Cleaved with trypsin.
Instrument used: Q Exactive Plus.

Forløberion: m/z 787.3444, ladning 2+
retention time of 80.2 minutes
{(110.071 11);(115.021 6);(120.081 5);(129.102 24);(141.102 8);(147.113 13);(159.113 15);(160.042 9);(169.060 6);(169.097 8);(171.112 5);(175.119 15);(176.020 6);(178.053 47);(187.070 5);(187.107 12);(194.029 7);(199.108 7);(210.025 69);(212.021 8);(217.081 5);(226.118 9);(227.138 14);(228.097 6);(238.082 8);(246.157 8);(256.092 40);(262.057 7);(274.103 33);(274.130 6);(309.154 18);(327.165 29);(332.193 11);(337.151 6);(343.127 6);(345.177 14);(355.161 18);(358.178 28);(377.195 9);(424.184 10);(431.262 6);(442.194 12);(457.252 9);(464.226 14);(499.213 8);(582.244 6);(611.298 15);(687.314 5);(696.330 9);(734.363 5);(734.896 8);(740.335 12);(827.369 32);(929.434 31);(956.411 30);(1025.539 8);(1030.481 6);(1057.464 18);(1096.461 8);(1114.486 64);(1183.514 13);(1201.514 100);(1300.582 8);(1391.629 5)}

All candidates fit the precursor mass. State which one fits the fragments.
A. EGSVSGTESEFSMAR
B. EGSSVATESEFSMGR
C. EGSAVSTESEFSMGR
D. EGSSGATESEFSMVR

Select A (EGSVSGTESEFSMAR).

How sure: near certain
What each peak is: [(120.081, "F immonium"), (159.113, "int. SV-CO"), (169.060, "b2-H2O"), (169.097, "int. SV-H2O"), (175.119, "y1"), (187.070, "b2"), (187.107, "int. SV"), (217.081, "int. ES"), (246.157, "y2"), (256.092, "b3-H2O"), (274.103, "b3"), (345.177, "int. VSGT"), (355.161, "b4-H2O"), (377.195, "y3"), (442.194, "b5-H2O"), (464.226, "y4"), (499.213, "b6-H2O"), (611.298, "y5"), (740.335, "y6"), (827.369, "y7"), (956.411, "y8"), (1057.464, "y9"), (1096.461, "y10-H2O"), (1114.486, "y10"), (1183.514, "y11-H2O"), (1201.514, "y11"), (1300.582, "y12")]